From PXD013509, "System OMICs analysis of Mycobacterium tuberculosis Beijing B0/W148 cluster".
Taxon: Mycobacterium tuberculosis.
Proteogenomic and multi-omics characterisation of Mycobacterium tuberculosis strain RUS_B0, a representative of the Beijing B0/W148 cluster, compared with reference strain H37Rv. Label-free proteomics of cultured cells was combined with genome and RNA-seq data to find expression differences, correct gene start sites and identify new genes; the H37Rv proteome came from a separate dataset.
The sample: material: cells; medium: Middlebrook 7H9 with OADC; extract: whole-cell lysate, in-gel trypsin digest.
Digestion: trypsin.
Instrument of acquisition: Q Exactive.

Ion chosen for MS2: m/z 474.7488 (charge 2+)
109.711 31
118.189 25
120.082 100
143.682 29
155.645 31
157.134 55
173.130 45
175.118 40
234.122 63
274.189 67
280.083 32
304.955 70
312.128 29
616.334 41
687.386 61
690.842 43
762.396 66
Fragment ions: 120.082 F immonium, 274.189 y(2), 234.122 a(2), 687.386 y(7), 616.334 y(6), 175.118 y(1)
Peptide: NFAGIGDVR
Estimated confidence: very high
Mods: none
Formula: C41H65N13O13
Theoretical neutral mass: 947.4825 Da
Error: +0.6 ppm
Intensity explained: 45%
Backbone bonds with an ion: 4 of 8
Protein: Monoacylglycerol lipase (Rv0183, O07427)
Species: Mycobacterium tuberculosis
Stretches of unproven order: N1-F2, G4-D7